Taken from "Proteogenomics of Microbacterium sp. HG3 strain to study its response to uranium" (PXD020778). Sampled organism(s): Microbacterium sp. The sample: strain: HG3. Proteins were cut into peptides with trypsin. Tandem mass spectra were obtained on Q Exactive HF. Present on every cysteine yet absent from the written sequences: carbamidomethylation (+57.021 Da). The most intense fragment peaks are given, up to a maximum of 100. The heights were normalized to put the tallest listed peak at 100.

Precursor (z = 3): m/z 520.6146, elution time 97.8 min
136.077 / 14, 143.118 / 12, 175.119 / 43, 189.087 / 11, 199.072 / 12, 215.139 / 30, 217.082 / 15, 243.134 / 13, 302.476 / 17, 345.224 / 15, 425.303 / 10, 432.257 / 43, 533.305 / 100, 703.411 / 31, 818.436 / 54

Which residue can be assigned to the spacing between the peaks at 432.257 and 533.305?
Measured gap 101.048 versus residue mass 101.048: a match to threonine (T).

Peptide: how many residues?
Residues: 15.

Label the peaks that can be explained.
y1: 175.119
y3: 345.224
y4: 432.257
y5: 533.305
y7: 703.411
y8: 818.436
b2: 243.134
a2: 215.139
int(TS): 189.087
int(SE-H2O): 199.072
int(SE): 217.082

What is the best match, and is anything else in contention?
ELASEIVDGLTSAVR
Est. probability: 0.99
Close rivals: none in contention